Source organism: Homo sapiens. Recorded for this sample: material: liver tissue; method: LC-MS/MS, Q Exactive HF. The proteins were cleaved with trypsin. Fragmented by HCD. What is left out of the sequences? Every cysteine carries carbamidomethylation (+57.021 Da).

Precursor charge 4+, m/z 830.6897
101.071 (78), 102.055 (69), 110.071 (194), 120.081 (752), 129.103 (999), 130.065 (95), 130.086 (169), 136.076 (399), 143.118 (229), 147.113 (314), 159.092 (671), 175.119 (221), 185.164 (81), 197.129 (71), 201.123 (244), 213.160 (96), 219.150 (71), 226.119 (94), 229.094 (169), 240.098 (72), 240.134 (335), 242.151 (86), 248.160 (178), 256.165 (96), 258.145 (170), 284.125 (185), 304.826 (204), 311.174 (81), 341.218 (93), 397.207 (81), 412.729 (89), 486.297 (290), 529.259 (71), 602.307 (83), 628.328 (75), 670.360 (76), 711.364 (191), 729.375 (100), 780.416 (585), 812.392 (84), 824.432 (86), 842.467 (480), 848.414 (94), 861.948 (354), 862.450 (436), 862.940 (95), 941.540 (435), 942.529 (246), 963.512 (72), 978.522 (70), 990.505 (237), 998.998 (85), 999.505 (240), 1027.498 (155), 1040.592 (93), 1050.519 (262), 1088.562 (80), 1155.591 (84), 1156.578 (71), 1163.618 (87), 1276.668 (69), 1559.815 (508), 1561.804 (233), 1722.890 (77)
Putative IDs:
* KEVGDVTIVVNNAGTVYPADLLSTKDEEITK picked at isotope +1: 90%
Modifications: none; Elemental formula: C145H240N36O52; Explained intensity: 61%; Bonds covered: 16 of 30; Protein: 17-beta-hydroxysteroid dehydrogenase 13 (HSD17B13, Q7Z5P4); Protein's organism: Homo sapiens; Measured neutral mass: 3318.730 Da (M+1 peak)
Peak labels: imm E at 102.055; y1-H2O at 129.103; y1-NH3 at 130.086; imm Y at 136.076; y1 at 147.113; int IV-CO at 185.164; int VT at 201.123; int IV at 213.160; int NN at 229.094; b2-H2O at 240.134; y2 at 248.160; b2 at 258.145; int PAD at 284.125; b4-NH3 at 397.207; b8-H2O++ at 412.729; b5 at 529.259; y5-NH3 at 602.307; b6 at 628.328; b13++ at 670.360; b7-H2O at 711.364; b7 at 729.375; y14++ at 780.416; b8 at 842.467; y15++ at 861.948; y7 at 862.450; b9 at 941.540; y8 at 963.512; y18++ at 990.505; b10 at 1040.592; y9 at 1050.519; y10 at 1163.618; y14 at 1559.815; y15 at 1722.890